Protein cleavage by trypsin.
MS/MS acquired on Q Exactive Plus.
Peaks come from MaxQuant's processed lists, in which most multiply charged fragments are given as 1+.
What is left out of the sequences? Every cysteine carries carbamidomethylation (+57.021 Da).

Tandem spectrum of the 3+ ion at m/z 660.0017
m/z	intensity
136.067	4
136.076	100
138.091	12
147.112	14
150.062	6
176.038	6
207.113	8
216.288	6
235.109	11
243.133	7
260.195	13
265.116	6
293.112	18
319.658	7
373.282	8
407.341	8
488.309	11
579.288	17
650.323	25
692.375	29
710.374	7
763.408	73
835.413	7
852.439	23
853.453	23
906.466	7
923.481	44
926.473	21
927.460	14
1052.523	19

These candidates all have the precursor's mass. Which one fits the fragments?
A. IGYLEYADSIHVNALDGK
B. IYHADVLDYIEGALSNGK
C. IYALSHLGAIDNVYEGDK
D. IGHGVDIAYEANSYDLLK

It's D: IGHGVDIAYEANSYDLLK. Matched b and y ions per candidate: 2 for A, 3 for B, 1 for C and 11 for D.

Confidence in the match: 0.99
Fragment matches:
136.076 → imm Y
763.408 → b8
923.481 → y8
692.375 → b7
852.439 → y7
926.473 → b9
1052.523 → y9
293.112 → YE internal
579.288 → b6
147.112 → y1
260.195 → y2
235.109 → AY internal
488.309 → y4
207.113 → AY-CO internal
373.282 → y3
906.466 → y8-NH3
835.413 → y7-NH3
265.116 → YE-CO internal